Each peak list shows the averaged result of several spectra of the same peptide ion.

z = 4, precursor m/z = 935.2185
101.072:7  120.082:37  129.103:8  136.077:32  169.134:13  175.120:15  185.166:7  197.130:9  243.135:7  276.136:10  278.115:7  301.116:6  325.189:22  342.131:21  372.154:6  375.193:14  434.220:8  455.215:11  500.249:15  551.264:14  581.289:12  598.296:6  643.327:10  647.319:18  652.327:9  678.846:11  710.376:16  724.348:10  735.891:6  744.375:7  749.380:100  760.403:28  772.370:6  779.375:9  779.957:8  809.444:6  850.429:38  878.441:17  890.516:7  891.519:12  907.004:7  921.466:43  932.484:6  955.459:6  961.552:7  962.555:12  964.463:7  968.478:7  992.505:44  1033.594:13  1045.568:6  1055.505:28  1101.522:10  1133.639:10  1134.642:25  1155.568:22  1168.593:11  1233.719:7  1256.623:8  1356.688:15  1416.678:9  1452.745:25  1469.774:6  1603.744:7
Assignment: IFKNDAAPEDIAAIVIEPVQ[+0.9840]GEGGFYAATPAFMQR
Confidence: 0.90
PTMs: deamidation on Q20 | Formula: C170H257N41O52S | Share of listed intensity explained: 63% | Cleavages seen: 16 of 34
Annotated peaks: 175.120 y1+, 434.220 y3+, 581.289 y4+, 652.327 y5+, 749.380 y6+, 375.193 y6++, 850.429 y7+, 921.466 y8+, 992.505 y9+, 1155.568 y10+, 1416.678 y13+, 964.463 y18++, 760.403 b7+, 1101.522 b10+, 551.264 b10++, 643.327 b12++, 1356.688 b13+, 678.846 b13++, 1469.774 b14+, 955.459 y18-H2O++, 1452.745 b14-NH3+, 169.134 internal-PV-CO, 197.130 internal-PV, 243.135 internal-IE, 301.116 internal-NDA, 342.131 internal-PED, 372.154 internal-NDAA, 455.215 internal-PEDI, 101.072 Q immonium, 120.082 F immonium, 136.077 Y immonium

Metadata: The sample was obtained from Escherichia coli. Which fragmentation method? HCD.